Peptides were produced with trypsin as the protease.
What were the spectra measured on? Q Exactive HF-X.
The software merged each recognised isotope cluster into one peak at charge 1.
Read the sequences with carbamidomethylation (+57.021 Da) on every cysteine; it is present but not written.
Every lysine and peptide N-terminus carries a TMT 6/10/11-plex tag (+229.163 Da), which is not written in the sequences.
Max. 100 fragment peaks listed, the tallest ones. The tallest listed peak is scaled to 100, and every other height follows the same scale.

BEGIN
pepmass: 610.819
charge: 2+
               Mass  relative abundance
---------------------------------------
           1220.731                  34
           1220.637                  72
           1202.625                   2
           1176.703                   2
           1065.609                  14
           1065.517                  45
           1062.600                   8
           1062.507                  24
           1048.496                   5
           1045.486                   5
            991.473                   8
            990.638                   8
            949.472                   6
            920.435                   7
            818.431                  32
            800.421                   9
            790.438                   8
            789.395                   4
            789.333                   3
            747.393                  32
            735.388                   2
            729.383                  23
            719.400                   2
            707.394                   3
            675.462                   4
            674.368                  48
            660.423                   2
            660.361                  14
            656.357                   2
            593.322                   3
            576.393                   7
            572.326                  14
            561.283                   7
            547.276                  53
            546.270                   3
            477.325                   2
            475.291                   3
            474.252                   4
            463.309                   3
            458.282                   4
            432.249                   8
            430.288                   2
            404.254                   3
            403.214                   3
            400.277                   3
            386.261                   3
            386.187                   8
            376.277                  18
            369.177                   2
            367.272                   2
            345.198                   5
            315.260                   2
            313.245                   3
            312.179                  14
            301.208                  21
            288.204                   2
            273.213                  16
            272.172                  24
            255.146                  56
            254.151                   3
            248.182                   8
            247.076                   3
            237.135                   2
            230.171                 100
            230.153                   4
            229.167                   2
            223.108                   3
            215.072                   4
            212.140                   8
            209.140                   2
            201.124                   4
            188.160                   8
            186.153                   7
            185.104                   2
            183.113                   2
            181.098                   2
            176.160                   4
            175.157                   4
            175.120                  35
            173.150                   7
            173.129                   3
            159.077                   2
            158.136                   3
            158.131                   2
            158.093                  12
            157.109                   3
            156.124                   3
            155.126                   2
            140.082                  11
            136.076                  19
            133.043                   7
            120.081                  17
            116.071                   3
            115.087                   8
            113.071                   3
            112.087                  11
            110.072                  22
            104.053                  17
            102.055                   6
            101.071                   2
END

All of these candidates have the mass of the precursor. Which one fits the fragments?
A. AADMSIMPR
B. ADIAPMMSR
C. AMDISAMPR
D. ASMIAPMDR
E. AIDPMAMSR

C
b and y ions matched to peaks: 7 for A, 4 for B, 15 for C, 3 for D and 3 for E.

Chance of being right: 99%
Annotation:
- cleaved tag, 230.171
- precursor, 1220.637
- y(2)-NH3, 255.146
- b(3), 547.276
- y(6), 674.368
- y(1), 175.120
- b(5), 747.393
- b(6), 818.431
- y(2), 272.172
- b(5)-H2O, 729.383
- b(1), 301.208
- imm(M), 104.053
- a(1), 273.213
- b(4), 660.361
- y(1)-NH3, 158.093
- imm(R-NH3), 112.087
- b(6)-H2O, 800.421
- b(2), 432.249
- a(6), 790.438
- y(3)-NH3, 386.187
- y(8), 920.435
- y(5), 561.283
- b(7), 949.472
- y(7), 789.395
- y(4), 474.252
- int IS, 201.124
- int IS-CO, 173.129
- y(1)-H2O, 157.109
- y(3), 403.214
- a(2), 404.254
- int MD, 247.076
- a(5), 719.400
- int SA, 159.077
- int IS-H2O, 183.113
- y(6)-H2O, 656.357